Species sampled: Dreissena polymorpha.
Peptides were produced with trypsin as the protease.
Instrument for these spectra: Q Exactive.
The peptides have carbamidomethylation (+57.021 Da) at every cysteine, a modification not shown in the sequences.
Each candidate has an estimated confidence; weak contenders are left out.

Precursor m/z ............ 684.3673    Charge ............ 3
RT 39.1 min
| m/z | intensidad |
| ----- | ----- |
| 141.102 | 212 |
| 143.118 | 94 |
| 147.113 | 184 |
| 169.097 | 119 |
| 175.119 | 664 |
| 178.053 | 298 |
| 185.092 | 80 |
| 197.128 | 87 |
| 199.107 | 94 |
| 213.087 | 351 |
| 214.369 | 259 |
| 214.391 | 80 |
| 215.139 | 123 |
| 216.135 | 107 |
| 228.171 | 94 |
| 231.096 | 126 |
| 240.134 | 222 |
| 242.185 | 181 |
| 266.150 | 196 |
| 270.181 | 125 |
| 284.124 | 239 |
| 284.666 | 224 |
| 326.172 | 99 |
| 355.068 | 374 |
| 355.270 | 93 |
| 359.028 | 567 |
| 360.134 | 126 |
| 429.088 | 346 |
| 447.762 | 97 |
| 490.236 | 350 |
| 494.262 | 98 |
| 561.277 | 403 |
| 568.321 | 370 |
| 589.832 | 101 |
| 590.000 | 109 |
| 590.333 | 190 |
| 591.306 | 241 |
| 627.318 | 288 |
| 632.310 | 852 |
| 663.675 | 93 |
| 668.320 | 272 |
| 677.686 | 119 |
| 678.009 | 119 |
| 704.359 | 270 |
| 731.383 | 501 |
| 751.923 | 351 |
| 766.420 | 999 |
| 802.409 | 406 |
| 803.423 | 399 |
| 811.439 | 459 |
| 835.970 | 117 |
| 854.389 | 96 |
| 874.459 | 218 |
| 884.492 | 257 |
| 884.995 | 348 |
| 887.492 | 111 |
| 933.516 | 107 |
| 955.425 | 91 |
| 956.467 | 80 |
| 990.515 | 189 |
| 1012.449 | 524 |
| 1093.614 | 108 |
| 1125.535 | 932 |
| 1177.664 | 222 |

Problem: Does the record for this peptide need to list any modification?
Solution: No, none to report.

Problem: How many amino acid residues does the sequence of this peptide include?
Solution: 20 residues in total.

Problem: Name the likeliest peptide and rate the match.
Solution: APDPPAPVEPSVKPTPPAQR (prob. 99%)

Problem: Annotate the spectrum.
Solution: 766.420 -> y7, 175.119 -> y1, 568.321 -> y5, 751.923 -> y14++, 884.995 -> y17++ isotope, 884.492 -> y17++, 284.124 -> b3, 284.666 -> y5++, 1177.664 -> y11, 141.102 -> a2, 266.150 -> PPA internal, 590.333 -> y17+++ isotope, 169.097 -> b2, 835.970 -> y16++, 590.000 -> y17+++, 326.172 -> PVE internal, 494.262 -> PAPVE internal, 447.762 -> y8++